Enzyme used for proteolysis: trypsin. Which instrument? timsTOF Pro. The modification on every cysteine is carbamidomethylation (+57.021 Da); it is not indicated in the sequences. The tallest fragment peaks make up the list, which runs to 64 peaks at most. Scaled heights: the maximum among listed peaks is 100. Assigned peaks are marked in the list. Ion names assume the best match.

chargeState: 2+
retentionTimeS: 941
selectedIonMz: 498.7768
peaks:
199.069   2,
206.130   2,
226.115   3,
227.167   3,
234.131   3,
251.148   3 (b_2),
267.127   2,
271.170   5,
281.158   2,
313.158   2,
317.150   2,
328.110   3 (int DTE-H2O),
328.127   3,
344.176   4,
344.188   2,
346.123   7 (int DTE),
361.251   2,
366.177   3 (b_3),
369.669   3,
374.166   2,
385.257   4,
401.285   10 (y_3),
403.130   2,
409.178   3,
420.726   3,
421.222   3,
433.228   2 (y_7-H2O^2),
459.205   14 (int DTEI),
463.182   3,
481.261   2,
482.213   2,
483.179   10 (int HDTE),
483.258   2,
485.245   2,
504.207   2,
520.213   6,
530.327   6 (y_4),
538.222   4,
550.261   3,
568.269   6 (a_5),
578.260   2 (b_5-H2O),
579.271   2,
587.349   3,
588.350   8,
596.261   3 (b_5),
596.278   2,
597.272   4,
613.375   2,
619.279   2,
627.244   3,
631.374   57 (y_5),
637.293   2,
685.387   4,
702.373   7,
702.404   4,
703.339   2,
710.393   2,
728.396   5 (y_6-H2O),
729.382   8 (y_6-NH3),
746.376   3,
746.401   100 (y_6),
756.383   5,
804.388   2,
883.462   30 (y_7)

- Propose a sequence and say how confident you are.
  LHDTEIIR (firm, 99%)

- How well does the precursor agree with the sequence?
  Compared with the calculated m/z (498.7773), the error amounts to -0.9 ppm.

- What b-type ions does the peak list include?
  b2, b3 and b5.